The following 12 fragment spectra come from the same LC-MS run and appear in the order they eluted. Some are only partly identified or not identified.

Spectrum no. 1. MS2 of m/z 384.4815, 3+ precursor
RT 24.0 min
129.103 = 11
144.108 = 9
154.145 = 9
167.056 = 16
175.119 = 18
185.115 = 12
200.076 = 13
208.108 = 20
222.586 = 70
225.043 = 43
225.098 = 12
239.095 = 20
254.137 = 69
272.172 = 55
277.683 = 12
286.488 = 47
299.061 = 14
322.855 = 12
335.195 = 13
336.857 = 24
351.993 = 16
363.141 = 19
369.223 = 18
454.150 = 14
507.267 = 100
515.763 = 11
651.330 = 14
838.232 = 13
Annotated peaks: y1 (175.119) | y3²⁺ (185.115) | b2 (225.098) | y2 (272.172) | y3 (369.223) | b4-H2O (454.150)
Putative peptide: HSC[Carbamidomethyl]SGSS[Phospho]PPR, probability 60%; or HSC[Carbamidomethyl]SGS[Phospho]SPPR, probability 20%; or HSC[Carbamidomethyl]S[Phospho]GSSPPR, probability 5%
The site of the modification is ambiguous.

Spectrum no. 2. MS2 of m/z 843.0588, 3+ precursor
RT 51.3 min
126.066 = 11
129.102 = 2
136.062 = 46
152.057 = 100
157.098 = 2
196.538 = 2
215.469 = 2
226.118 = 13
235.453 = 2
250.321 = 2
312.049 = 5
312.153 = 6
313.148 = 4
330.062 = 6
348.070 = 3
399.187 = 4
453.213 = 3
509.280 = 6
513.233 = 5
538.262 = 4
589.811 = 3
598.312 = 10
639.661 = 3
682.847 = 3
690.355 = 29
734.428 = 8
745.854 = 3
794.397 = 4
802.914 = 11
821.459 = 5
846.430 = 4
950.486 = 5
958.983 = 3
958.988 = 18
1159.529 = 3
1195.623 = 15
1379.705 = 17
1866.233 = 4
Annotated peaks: y1-H2O (129.102) | b3-H2O (312.153) | int. PQS (313.148) | b4-H3PO4 (399.187) | y4 (509.280) | b5-H3PO4 (513.233) | int. PQSPQ (538.262) | y10²⁺ (598.312) | y12²⁺ (690.355) | y6 (734.428) | y14-NH3²⁺ (794.397) | y14²⁺ (802.914) | y7 (821.459) | y15²⁺ (846.430) | y17-NH3²⁺ (950.486) | y17²⁺ (958.983) | y10 (1195.623) | y12 (1379.705)
Putative peptide: DTLS[Phospho]NPQSPQPSPYNSPKPQHK, probability 60%; or DT[Phospho]LSNPQSPQPSPYNSPKPQHK, probability 30%
The site of the modification is ambiguous.

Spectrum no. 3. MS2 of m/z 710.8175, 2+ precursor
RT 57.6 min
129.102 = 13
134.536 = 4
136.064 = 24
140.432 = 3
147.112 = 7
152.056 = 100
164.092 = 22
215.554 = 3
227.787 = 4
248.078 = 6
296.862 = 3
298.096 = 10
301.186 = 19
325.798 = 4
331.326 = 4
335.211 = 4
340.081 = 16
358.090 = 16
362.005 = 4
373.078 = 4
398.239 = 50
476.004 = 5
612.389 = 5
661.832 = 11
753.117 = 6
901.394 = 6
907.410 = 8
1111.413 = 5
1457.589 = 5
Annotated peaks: y1-H2O (129.102) | y1 (147.112) | b2 (298.096) | y3 (301.186) | y4 (398.239) | precursor-H3PO4²⁺ (661.832)
Putative peptide: HC[Carbamidomethyl]GLS[Phospho]LSSTPPGK, probability 30%; or HC[Carbamidomethyl]GLSLSST[Phospho]PPGK, probability 25%; or HC[Carbamidomethyl]GLSLS[Phospho]STPPGK, probability 20%; or HC[Carbamidomethyl]GLSLSS[Phospho]TPPGK, probability 15%
The site of the modification is ambiguous.

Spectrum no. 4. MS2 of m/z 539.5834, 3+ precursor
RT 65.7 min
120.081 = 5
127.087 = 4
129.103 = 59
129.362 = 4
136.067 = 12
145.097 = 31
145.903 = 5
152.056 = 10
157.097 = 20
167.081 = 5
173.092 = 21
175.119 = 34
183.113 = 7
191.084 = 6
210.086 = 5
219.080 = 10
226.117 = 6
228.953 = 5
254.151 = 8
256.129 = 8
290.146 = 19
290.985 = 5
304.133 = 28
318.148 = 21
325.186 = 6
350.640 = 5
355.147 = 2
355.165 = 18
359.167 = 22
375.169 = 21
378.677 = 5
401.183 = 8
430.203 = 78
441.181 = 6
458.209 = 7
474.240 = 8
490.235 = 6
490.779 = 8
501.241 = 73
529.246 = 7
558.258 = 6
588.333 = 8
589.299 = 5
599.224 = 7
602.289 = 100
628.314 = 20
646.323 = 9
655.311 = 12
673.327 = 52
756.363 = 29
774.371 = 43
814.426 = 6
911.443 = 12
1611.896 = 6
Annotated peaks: a2 (129.103) | int. TA-CO (145.097) | b2 (157.097) | int. TA (173.092) | y1 (175.119) | int. M[Oxidation]A-CO (191.084) | int. M[Oxidation]A (219.080) | y2 (290.146) | b3 (304.133) | int. VM[Oxidation]A (318.148) | y6²⁺ (350.640) | y3-H3PO4 (359.167) | b4 (375.169) | y4-H3PO4 (430.203) | b5 (474.240) | y5-H3PO4 (501.241) | y5 (599.224) | y6-H3PO4 (602.289) | b7-H2O (628.314) | b7 (646.323) | y7-H3PO4 (673.327) | y8-H3PO4 (774.371)
Putative peptide: GVM[Oxidation]AVTAVTATAAS[Phospho]DR, probability 99%

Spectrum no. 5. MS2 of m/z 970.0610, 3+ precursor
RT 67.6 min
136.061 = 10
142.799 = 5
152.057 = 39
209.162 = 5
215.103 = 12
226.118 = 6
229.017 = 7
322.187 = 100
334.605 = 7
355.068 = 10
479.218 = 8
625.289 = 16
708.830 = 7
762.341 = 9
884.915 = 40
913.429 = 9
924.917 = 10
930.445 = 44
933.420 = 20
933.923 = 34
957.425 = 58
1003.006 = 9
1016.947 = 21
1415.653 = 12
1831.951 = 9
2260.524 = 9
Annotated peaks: b2 (215.103) | int. PQ (226.118) | y2 (322.187) | y5 (625.289) | y6 (762.341) | y16-H3PO4²⁺ (884.915) | y8-NH3 (913.429) | y16-H2O²⁺ (924.917) | y8 (930.445) | y16²⁺ (933.923) | y18-H3PO4²⁺ (1016.947) | y13-H3PO4 (1415.653)
Putative peptide: VDSSTNSSPS[Phospho]PQQSESLS[Phospho]PAHTSDFR, probability 60%; or VDSSTNSSPS[Phospho]PQQSES[Phospho]LSPAHTSDFR, probability 15%
The site of the modification is ambiguous.

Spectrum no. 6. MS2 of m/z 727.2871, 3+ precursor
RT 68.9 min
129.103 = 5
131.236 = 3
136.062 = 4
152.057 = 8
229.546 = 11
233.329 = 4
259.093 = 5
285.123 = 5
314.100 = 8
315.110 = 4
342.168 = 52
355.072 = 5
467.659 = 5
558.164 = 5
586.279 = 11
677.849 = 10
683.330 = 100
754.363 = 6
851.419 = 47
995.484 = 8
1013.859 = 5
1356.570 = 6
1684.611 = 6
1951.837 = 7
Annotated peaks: int. EE (259.093) | b3-H3PO4 (314.100) | int. GPC[Carbamidomethyl] (315.110) | y6²⁺ (342.168) | b5-H3PO4 (558.164) | y5 (586.279) | y6 (683.330) | y7 (754.363) | y8 (851.419) | y10 (995.484)
Putative peptide: S[Phospho]EDEDSLEEAGSPAPGPC[Carbamidomethyl]PR, probability 70%; or SEDEDSLEEAGS[Phospho]PAPGPC[Carbamidomethyl]PR, probability 10%; or SEDEDS[Phospho]LEEAGSPAPGPC[Carbamidomethyl]PR, probability 10%
The site of the modification is ambiguous.

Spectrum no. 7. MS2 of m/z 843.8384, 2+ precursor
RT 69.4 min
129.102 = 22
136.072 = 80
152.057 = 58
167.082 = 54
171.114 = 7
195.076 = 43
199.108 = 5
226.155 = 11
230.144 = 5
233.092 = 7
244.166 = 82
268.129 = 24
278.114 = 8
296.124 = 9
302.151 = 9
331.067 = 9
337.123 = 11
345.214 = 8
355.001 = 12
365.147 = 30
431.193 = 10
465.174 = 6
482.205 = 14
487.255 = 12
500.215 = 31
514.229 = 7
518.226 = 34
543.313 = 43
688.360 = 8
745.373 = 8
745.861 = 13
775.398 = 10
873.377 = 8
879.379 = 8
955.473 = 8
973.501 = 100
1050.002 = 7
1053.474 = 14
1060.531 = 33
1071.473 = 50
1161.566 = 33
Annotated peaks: y1-H2O (129.102) | int. PT-CO (171.114) | int. PT (199.108) | y2-H2O (226.155) | b2-H3PO4 (233.092) | y2 (244.166) | b2 (331.067) | y3 (345.214) | b4-H3PO4 (431.193) | y9-H3PO4²⁺ (487.255) | b5-H3PO4 (518.226) | y5 (543.313) | y7-H3PO4 (775.398) | y7 (873.377) | b8-H3PO4 (879.379) | y9-H3PO4 (973.501) | y9-H2O (1053.474) | y10-H3PO4 (1060.531) | y9 (1071.473) | y11-H3PO4 (1161.566)
Putative peptide: YS[Phospho]PTSPTYS[Phospho]PTTPK, probability 98%

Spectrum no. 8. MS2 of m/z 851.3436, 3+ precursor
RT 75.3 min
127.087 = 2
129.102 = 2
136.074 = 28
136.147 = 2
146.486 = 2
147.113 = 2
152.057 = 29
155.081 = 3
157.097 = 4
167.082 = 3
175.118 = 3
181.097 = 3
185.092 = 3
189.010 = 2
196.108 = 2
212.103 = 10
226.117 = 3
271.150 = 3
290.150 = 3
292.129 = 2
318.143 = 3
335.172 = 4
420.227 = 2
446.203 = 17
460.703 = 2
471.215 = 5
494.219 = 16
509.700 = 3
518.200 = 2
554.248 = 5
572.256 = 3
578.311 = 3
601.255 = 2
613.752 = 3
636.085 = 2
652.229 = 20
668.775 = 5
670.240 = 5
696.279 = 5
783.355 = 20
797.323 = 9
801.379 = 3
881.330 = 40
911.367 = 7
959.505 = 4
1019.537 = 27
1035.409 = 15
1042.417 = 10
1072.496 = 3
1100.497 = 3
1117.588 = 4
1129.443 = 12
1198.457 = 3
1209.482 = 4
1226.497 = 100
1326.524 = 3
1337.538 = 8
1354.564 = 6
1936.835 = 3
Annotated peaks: int. PG-CO (127.087) | imm. Y (136.074) | int. PG (155.081) | int. PS-CO (157.097) | int. PS-H2O (167.082) | y1 (175.118) | int. PS (185.092) | int. PN (212.103) | int. QP (226.117) | b2 (271.150) | int. YQ (292.129) | int. PGY (318.143) | int. PGYQ (446.203) | b4-H3PO4 (471.215) | y4 (494.219) | b9-NH3²⁺ (509.700) | b9²⁺ (518.200) | b5-H3PO4 (572.256) | y11²⁺ (613.752) | b5-H2O (652.229) | y12-H2O²⁺ (668.775) | b5 (670.240) | y6 (696.279) | b7-H3PO4 (783.355) | y7 (797.323) | b7 (881.330) | y8 (911.367) | b9 (1035.409) | y9 (1042.417) | b10-H3PO4 (1100.497) | y10 (1129.443) | b10 (1198.457) | y11-NH3 (1209.482) | y11 (1226.497) | b11 (1326.524) | y12-NH3 (1337.538) | y12 (1354.564)
Putative peptide: RNS[Phospho]MTPNPGYQPSMNTSDMMGR, probability 95%

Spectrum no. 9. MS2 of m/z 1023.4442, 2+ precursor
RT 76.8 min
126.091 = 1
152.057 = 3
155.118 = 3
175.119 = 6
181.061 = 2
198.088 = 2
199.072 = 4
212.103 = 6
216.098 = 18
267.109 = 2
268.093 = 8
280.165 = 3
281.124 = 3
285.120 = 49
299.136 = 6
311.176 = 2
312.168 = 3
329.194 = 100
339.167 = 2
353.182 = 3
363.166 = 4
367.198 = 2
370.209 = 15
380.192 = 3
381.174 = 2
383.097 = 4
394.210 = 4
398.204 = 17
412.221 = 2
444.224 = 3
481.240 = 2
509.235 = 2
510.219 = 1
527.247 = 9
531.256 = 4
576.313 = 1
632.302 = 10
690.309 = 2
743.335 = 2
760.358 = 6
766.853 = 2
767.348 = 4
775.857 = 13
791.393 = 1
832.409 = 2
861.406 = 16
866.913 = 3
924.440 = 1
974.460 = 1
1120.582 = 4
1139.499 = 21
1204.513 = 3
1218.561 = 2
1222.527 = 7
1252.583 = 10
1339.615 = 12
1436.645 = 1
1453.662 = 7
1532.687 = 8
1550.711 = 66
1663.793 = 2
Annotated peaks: y1 (175.119) | b2-H2O (198.088) | b2-NH3 (199.072) | int. PN (212.103) | b2 (216.098) | int. PNS-H2O (281.124) | b3-H3PO4 (285.120) | int. PNS (299.136) | y3-NH3 (312.168) | y3 (329.194) | b3 (383.097) | b4-H3PO4 (398.204) | int. LPNS (412.221) | y4 (444.224) | int. PNSLD (527.247) | y5 (531.256) | y6 (632.302) | int. PNSLDY (690.309) | y7-NH3 (743.335) | y7 (760.358) | y14-H2O²⁺ (766.853) | y14-NH3²⁺ (767.348) | y14²⁺ (775.857) | y15²⁺ (832.409) | y8 (861.406) | y16-H3PO4²⁺ (866.913) | b9-H3PO4 (924.440) | precursor-H3PO4²⁺ (974.460) | y10 (1139.499) | y11 (1252.583) | y12 (1339.615) | y13 (1453.662) | y14-H2O (1532.687) | y14 (1550.711) | y15 (1663.793)
Putative peptide: SQS[Phospho]LPNSLDYTQTSDPGR, probability 99%

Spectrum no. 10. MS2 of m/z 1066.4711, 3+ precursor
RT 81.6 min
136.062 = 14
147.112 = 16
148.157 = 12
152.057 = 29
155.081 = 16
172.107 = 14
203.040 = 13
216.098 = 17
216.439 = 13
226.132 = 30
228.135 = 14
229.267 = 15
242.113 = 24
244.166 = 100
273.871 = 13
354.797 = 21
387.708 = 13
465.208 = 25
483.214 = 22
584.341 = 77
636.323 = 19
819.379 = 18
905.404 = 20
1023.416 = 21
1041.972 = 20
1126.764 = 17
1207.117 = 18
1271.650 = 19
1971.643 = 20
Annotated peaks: y1 (147.112) | int. PG (155.081) | b2 (216.098) | int. NL (228.135) | int. PGS (242.113) | y2 (244.166) | int. PGSPGS (483.214) | y6 (584.341) | b8 (819.379) | y9 (905.404) | y22-NH3²⁺ (1023.416)
Putative peptide: TNLTSQSSTTNLPGSPGSPGS[Phospho]PGSPGS[Phospho]PGSVPK, probability 15%; or TNLTSQSSTTNLPGSPGS[Phospho]PGSPGSPGS[Phospho]PGSVPK, probability 10%; or TNLTSQSSTTNLPGS[Phospho]PGSPGSPGSPGS[Phospho]PGSVPK, probability 10%; or TNLTSQSSTTNLPGSPGSPGSPGS[Phospho]PGS[Phospho]PGSVPK, probability 10%
The site of the modification is ambiguous.

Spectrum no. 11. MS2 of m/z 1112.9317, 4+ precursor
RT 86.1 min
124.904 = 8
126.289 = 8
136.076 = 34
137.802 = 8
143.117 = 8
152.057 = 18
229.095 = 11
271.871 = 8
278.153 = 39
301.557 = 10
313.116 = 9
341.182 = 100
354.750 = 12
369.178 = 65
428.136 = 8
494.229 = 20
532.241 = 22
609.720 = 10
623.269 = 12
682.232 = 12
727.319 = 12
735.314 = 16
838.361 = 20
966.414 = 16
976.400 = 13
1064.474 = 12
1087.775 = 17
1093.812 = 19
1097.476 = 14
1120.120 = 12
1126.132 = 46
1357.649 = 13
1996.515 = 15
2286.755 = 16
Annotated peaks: imm. Y (136.076) | y2 (278.153) | a4 (341.182) | b4 (369.178) | y4 (494.229) | b5 (532.241) | y5 (623.269) | y7 (838.361) | y8 (966.414) | b9 (976.400)
Putative peptide: [Gln->pyro-Glu]-QSGLYDSQNPPTVNNC[Carbamidomethyl]AQDRES[Phospho]PDGS[Phospho]YTEEQSQESEMK, probability 15%; or [Gln->pyro-Glu]-QSGLYDSQNPPTVNNC[Carbamidomethyl]AQDRES[Phospho]PDGSY[Phospho]TEEQSQESEMK, probability 10%; or [Gln->pyro-Glu]-QSGLYDSQNPPTVNNC[Carbamidomethyl]AQDRES[Phospho]PDGSYT[Phospho]EEQSQESEMK, probability 10%; or [Gln->pyro-Glu]-QSGLYDSQNPPT[Phospho]VNNC[Carbamidomethyl]AQDRES[Phospho]PDGSYTEEQSQESEMK, probability 10%
The site of the modification is ambiguous.

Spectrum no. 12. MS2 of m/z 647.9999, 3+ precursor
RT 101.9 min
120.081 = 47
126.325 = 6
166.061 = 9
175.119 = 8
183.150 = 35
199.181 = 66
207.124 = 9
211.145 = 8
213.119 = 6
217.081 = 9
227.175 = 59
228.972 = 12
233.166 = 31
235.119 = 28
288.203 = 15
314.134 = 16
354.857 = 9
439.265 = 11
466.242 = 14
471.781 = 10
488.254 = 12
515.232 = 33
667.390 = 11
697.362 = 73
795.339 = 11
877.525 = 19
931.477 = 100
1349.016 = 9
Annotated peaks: imm. F (120.081) | y1 (175.119) | int. PI-CO (183.150) | a2 (199.181) | int. PH-CO (207.124) | int. PI (211.145) | int. SE (217.081) | b2 (227.175) | int. PH (235.119) | y2 (288.203) | int. SEP (314.134) | y8-H3PO4²⁺ (466.242) | y8²⁺ (515.232) | y6-H3PO4 (697.362) | y6 (795.339) | y8-H3PO4 (931.477)
Putative peptide: LLFISEPIPHPS[Phospho]NELR, probability 90%

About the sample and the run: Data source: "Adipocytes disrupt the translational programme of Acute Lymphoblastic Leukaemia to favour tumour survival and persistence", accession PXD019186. Sample species: Homo sapiens. The sample: strain: Nalm-6; material: leukaemia cells isolated from co-culture; health: acute lymphoblastic leukaemia; medium: RPMI 1640 with 10% FBS; extract: phosphopeptides (TiO2 enrichment). Digestion protease: trypsin. Analysis was carried out on Q Exactive.